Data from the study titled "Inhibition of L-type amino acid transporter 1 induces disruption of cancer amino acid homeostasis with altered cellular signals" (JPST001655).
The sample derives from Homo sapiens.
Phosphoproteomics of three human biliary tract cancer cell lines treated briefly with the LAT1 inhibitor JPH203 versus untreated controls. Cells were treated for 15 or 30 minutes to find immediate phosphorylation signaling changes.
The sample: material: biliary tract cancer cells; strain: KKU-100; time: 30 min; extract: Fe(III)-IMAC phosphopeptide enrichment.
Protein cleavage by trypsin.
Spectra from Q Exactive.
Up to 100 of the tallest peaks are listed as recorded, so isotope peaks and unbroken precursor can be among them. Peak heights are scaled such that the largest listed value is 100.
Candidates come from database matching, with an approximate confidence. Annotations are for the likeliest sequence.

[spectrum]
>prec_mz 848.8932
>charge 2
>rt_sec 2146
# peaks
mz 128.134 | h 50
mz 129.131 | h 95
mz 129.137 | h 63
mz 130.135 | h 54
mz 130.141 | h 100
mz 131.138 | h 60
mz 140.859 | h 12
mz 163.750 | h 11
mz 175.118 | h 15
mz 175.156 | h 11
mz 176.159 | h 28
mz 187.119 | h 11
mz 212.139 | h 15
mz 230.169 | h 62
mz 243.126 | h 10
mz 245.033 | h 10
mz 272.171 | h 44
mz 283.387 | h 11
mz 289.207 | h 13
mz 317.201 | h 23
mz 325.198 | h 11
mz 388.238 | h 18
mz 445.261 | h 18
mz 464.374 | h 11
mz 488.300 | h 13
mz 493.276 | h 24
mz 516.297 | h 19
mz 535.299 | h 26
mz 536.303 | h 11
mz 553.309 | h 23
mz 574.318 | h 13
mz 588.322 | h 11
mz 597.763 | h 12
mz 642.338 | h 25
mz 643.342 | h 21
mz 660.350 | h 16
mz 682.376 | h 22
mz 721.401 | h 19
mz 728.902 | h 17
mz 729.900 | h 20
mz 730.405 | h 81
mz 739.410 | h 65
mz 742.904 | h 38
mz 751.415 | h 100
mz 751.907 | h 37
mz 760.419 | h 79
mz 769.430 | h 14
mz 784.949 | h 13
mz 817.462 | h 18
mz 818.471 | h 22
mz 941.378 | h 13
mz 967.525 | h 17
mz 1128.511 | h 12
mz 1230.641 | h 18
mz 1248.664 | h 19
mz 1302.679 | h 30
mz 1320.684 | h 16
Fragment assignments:
reporter: 130.141
reporter: 129.131
reporter: 129.137
whole tag: 230.169
reporter: 131.138
reporter: 130.135
reporter: 128.134
y2: 272.171
y5-H3PO4: 535.299
b6-H3PO4: 642.338
b1: 317.201
b6-H3PO4+i: 643.342
b4: 516.297
b3: 445.261
b2: 388.238
y1: 175.118
a4: 488.300
a1: 289.207
y5-H3PO4+i: 536.303
Interpretation: [TMT6plex]-SAGAGS[Phospho]PARPPS[Phospho]PR (high, 99%)
Mods: a TMT 6/10/11-plex tag on the N-terminus, phosphorylation on S6 and phosphorylation on S12
Calculated mass: 1695.7698 Da
Explained intensity: 45%
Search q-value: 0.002
Protein: U7 snRNA-associated Sm-like protein LSm11 (LSM11, P83369)
Protein positions: 10-23
Species: Homo sapiens
Neutral mass: 1695.772 Da
Order not fixed by the main ion series: G5-S12